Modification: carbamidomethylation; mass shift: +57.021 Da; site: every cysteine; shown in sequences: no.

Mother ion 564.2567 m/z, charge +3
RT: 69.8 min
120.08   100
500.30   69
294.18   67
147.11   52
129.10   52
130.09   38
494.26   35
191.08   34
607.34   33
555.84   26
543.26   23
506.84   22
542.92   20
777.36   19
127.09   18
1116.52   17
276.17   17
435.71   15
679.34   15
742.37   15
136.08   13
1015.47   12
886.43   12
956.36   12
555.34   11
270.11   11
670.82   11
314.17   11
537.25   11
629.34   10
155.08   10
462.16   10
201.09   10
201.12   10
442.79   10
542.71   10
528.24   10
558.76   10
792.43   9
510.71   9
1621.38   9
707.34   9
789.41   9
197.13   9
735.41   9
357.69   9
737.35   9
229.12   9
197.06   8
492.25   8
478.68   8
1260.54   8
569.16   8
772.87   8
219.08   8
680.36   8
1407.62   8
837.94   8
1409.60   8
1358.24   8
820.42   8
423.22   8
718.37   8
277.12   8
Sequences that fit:
- M(+15.99)ADQLTEEQIAEFK + a sodium ion in place of a proton (+21.982 Da) (site open) [0.90]
Protein: Calmodulin isoform X2 (LOC113505800, A0A7E5WV73); Taxon: Trichoplusia ni; Measured neutral mass: 1689.748 Da
Peak labels: imm. F at 120.08, y1-H2O at 129.10, y1-NH3 at 130.09, y1 at 147.11, b2-CH4SO at 155.08, a2 at 191.08, int AE at 201.09, b2 at 219.08, b3-CH4SO at 270.11, y2-H2O at 276.17, int EF at 277.12, y2 at 294.18, int IAE at 314.17, y3 at 423.22, b4 at 462.16, y4 at 494.26, precursor-CH4SO^3+ at 542.92, precursor-CH4SO^3+ M+1 at 543.26, y9^2+ at 558.76, y5 at 607.34, y11-NH3^2+ at 670.82, y11^2+ at 679.34, y6-NH3 at 718.37, y6 at 735.41, y7 at 886.43, b8 at 956.36, y8 at 1015.47, y9 at 1116.52

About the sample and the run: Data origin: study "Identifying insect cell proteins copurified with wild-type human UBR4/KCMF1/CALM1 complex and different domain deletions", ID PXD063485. Sample from Trichoplusia ni. Sample details: strain: High Five cells; material: purified recombinant human UBR4/KCMF1/CALM1 complex with copurified insect proteins; extract: HisTrap affinity and size-exclusion purification. The proteins were cleaved with trypsin. Acquisition: HCD on Orbitrap Exploris 480.